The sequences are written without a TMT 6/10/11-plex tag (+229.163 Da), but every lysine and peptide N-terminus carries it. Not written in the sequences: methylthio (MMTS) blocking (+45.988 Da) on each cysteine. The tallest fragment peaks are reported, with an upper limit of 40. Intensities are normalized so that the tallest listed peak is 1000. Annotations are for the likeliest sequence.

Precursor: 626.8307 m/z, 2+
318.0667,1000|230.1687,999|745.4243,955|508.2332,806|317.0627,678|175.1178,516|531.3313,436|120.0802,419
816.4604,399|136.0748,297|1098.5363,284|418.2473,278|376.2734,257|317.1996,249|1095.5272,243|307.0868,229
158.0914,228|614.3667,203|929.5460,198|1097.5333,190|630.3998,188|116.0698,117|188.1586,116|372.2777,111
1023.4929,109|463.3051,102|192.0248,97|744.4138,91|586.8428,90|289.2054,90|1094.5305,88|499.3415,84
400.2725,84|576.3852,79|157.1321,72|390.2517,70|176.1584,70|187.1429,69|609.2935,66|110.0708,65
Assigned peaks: 175.1178 (y1 +R); 508.2332 (y4 +ALC); 317.1996 (b1 +S); 418.2473 (b2 +T); 531.3313 (b3 +L); 630.3998 (b4 +V); 745.4243 (b5 +D); 816.4604 (b6 +A); 929.5460 (b7 +L); 158.0914 (y1-NH3); 307.0868 (y2-NH3); 289.2054 (a1); 390.2517 (a2); 230.1687 (intact tag)
Matches:
1. STLVDALCR (high)
PTMs: only the fixed ones; Chemical formula: C49[13C]4H94N13[15N]O16S2; Calculated monoisotopic mass: 1251.6518 Da; Precursor mass error: -4.0 ppm; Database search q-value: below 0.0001; From protein: Tripeptidyl-peptidase 2 (Tpp2, Q64560); Residues: 1118-1126; Residues whose order the peaks leave open: none

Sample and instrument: The study's record names Mus musculus and Rattus norvegicus. Digestion: trypsin. The measurements were made on Q Exactive HF.